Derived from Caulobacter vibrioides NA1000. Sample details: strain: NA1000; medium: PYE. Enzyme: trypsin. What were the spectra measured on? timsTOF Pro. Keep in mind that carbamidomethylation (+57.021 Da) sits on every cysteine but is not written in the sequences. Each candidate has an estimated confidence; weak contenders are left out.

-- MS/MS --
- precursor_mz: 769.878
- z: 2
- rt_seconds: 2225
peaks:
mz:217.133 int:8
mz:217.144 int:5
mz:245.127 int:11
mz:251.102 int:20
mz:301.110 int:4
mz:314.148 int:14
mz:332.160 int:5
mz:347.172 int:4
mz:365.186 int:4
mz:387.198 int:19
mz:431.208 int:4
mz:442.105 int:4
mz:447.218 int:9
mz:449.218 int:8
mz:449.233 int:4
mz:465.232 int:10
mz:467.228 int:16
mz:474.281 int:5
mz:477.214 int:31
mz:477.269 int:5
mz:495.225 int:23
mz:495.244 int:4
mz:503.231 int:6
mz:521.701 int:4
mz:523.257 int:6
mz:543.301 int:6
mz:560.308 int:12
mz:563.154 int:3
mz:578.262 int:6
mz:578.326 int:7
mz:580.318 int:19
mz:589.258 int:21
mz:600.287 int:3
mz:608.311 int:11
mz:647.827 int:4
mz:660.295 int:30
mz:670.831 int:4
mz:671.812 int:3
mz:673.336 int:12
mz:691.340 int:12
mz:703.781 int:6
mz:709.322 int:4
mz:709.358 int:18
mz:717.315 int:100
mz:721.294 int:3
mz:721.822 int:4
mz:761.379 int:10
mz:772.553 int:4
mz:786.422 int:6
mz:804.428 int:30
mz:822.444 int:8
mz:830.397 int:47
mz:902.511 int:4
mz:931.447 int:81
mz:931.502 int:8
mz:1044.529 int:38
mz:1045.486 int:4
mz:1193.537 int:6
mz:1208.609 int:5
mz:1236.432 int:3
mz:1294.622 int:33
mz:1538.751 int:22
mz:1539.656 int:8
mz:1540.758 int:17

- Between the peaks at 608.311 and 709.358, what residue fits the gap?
  The spacing of 101.047 matches threonine (T), whose residue mass is 101.048.

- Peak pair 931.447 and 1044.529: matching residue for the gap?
  Gap: 113.082 | Match: leucine or isoleucine (L/I) | Residue mass: 113.084

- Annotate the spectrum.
  y3 387.198, y5 589.258, y6 660.295, y7 717.315, y8 830.397, y9 931.447, y10 1044.529, y12 1294.622, b3 332.160, b4 495.225, b5 608.311, b6 709.358, b7 822.444, b3-H2O 314.148, b4-H2O 477.214, b6-H2O 691.340, b7-H2O 804.428, a2 217.133, a4 467.228, a5 580.318, prec 1538.751, int. SY 251.102, int. SYIT 465.232, int. ISYI 477.269

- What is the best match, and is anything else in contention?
  1) MISYITIGASDPDR (confidence 99%)

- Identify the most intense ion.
  The peak at m/z 717.315 comes from y7, that is, the last 7 residues (GASDPDR), charge 1+.

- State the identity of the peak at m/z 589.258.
  m/z 589.258 is identified as y5, representing the last 5 residues (SDPDR), charge 1+.